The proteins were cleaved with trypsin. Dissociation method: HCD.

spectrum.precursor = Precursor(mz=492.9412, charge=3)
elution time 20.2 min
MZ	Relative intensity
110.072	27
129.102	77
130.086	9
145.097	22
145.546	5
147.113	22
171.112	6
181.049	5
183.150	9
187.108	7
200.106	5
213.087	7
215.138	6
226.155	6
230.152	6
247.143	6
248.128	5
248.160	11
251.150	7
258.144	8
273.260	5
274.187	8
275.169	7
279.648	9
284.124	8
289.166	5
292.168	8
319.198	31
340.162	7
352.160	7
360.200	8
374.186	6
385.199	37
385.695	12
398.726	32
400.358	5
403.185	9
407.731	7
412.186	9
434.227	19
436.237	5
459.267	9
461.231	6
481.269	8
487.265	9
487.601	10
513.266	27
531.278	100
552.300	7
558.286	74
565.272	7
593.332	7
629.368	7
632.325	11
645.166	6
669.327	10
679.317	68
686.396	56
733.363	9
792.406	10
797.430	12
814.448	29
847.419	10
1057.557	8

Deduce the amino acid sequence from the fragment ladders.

The uncharged mass of the precursor at m/z 492.9412 (3+) is 1475.802 Da.

The y-ion series, read from the C-terminus, with a start of 19.018 (water plus a proton):
y1 147.113: +128.095 = K
y2 248.160: +101.047 = T
y3 319.198: +71.038 = A
y4 434.227: +115.029 = a gap consistent with D
y5 531.278: +97.051 = P
y6 632.325: +101.047 = T
y7 733.363: +101.038 = T
y8 847.419: +114.056 = N
y10 1057.557: +210.138 = a gap that may be L/I + P (this step gives no order)
Whole peptide (MH+) minus the last y ion: 419.25 = a gap, not read here

Partial sequence: <419.25><210.138>NTTP<115.029>ATK.

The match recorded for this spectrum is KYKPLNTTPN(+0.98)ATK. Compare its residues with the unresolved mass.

419.25 = KYK (calculated 419.253)
210.138 = PL (calculated 210.137)
115.029 = N(+0.98) (calculated 115.027)
Calculated mass 1475.798 Da; observed 1475.802 Da.

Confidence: 99%
Ion assignments: 129.102 [y1-H2O], 130.086 [y1-NH3], 147.113 [y1], 230.152 [y2-H2O], 248.160 [y2], 284.124 [int PN(+0.98)A], 292.168 [b2], 319.198 [y3], 434.227 [y4], 487.265 [p-NH3+++], 487.601 [p-NH3+++ 13C], 513.266 [y5-H2O], 531.278 [y5], 593.332 [y11++], 632.325 [y6], 733.363 [y7], 847.419 [y8], 1057.557 [y10]